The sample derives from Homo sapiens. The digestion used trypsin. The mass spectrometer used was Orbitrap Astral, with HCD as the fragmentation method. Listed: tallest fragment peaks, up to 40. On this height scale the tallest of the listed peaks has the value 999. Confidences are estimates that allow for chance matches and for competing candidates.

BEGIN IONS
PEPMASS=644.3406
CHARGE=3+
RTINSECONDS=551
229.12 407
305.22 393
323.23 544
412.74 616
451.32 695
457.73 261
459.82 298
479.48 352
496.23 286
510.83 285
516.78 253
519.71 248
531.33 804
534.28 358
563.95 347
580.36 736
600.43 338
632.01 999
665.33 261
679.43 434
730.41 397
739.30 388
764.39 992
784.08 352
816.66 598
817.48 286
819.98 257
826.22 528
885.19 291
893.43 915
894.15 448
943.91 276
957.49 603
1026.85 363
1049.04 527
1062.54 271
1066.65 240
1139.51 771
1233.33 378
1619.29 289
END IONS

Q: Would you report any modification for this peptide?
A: Yes, this peptide carries a TMTpro tag on the N-terminus and a TMTpro tag on K11.

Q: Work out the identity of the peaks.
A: 451.32 = y1; 580.36 = y2; 679.43 = y3; 534.28 = b2; 665.33 = b3; 764.39 = b4; 893.43 = b5; 1139.51 = b7; 305.22 = whole tag

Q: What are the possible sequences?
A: (tmtpro)-NDMVEMDIVEK(tmtpro)
Conf.: near certain

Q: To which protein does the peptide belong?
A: Kinesin-associated protein 3 (KIFAP3, Q92845), residues 338 to 348.

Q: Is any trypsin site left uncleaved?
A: Count: 0.

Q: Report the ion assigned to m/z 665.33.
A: The ion observed at m/z 665.33 is b3. It represents the first 3 residues (NDM), charge 1+.